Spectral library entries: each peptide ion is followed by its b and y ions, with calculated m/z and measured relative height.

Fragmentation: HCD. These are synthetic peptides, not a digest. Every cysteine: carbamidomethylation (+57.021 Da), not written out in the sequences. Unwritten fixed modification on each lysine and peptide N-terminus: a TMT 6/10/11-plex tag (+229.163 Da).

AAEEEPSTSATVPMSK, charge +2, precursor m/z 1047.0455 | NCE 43
- 301.207 0.53 = b1
- 372.244 0.41 = b2
- 376.276 0.22 = y1
- 463.308 0.35 = y2
- 501.287 0.66 = b3
- 594.348 0.07 = y3
- 630.330 0.69 = b4
- 691.401 1.00 = y4
- 732.384 0.06 = y12(2+)
- 759.372 0.71 = b5
- 790.469 0.08 = y5
- 856.425 0.04 = b6
- 891.517 0.05 = y6
- 943.457 0.06 = b7
- 1044.505 0.04 = b8
- 1131.537 0.04 = b9
- 1202.574 0.04 = b10
- 1303.621 0.05 = b11

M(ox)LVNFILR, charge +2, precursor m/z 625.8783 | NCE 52
- 175.119 1.00 = y1
- 288.203 0.14 = y2
- 377.206 0.11 = b1
- 401.287 0.06 = y3
- 490.290 0.09 = b2
- 548.355 0.05 = y4
- 589.358 0.04 = b3
- 662.398 0.05 = y5
- 703.401 0.06 = b4
- 761.467 0.06 = y6
- 874.551 0.06 = y7

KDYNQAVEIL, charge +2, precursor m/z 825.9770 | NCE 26
- 132.102 0.01 = y1
- 245.186 0.03 = y2
- 554.314 0.10 = b5(2+)
- 589.832 0.32 = b6(2+)
- 639.366 0.37 = b7(2+)
- 702.455 0.03 = b2
- 703.888 1.00 = b8(2+)
- 760.430 0.34 = b9(2+)
- 1107.620 0.01 = b5
- 1178.657 0.02 = b6
- 1277.725 0.02 = b7
- 1406.768 0.01 = b8

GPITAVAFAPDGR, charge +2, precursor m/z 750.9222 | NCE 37
- 175.119 0.10 = y1
- 232.140 1.00 = y2
- 287.192 0.21 = b1
- 347.167 0.02 = y3
- 384.244 0.04 = b2
- 444.220 0.10 = y4
- 497.328 0.12 = b3
- 515.257 0.06 = y5
- 598.376 0.17 = b4
- 662.326 0.05 = y6
- 669.413 0.30 = b5
- 733.363 0.09 = y7
- 768.482 0.22 = b6
- 832.431 0.06 = y8
- 839.519 0.27 = b7
- 903.468 0.08 = y9
- 986.587 0.14 = b8
- 1004.516 0.09 = y10
- 1057.624 0.10 = b9
- 1117.600 0.02 = y11
- 1214.653 0.09 = y12
- 1269.704 0.05 = b11

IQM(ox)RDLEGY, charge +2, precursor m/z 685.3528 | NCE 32
- 182.081 0.65 = y1
- 239.103 0.63 = y2
- 343.254 1.00 = b1
- 368.145 0.08 = y3
- 387.728 0.12 = b4(2+)
- 445.242 0.71 = b5(2+)
- 471.313 0.73 = b2
- 501.784 0.10 = b6(2+)
- 566.305 0.69 = b7(2+)
- 594.816 0.31 = b8(2+)
- 618.348 0.41 = b3
- 752.357 0.43 = y6
- 899.393 0.08 = y7
- 1027.451 0.24 = y8